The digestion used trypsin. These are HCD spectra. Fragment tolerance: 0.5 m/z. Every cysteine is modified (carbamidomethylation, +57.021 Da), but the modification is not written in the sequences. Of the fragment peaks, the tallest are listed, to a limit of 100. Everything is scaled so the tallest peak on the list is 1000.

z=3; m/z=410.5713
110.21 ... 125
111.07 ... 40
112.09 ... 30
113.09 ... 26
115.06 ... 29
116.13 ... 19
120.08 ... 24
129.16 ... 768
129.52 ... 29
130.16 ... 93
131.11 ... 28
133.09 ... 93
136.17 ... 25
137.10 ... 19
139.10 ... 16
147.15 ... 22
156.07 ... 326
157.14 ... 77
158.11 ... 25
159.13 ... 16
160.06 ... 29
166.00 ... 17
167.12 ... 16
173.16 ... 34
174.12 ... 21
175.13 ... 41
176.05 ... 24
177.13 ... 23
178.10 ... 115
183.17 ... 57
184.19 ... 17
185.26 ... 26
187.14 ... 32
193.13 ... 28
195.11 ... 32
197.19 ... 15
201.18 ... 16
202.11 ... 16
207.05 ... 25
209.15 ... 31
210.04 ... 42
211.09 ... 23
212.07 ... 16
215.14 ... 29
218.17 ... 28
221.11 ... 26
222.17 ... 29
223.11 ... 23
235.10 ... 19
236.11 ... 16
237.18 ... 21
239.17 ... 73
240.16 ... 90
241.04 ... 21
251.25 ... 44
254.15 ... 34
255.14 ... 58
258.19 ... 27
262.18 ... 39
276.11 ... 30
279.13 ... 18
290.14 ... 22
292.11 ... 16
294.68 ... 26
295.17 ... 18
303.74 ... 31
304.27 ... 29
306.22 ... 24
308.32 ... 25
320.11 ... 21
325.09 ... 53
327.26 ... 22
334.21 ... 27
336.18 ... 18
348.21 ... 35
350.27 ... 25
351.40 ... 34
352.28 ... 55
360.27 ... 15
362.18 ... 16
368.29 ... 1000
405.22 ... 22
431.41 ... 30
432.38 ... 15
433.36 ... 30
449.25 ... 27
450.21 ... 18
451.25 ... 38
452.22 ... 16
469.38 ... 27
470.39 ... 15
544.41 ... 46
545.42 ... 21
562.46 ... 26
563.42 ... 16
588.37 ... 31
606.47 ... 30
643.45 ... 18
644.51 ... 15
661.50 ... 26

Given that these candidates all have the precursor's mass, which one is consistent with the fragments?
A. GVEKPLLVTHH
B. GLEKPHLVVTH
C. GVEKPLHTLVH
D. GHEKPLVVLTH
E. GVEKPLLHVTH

Answer: C

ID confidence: 0.98
Peak identities: y3+ at 368.29 | a2+ at 129.16 | y1+ at 156.07 | immonium H at 110.21 | y2+ at 255.14 | y4+ at 469.38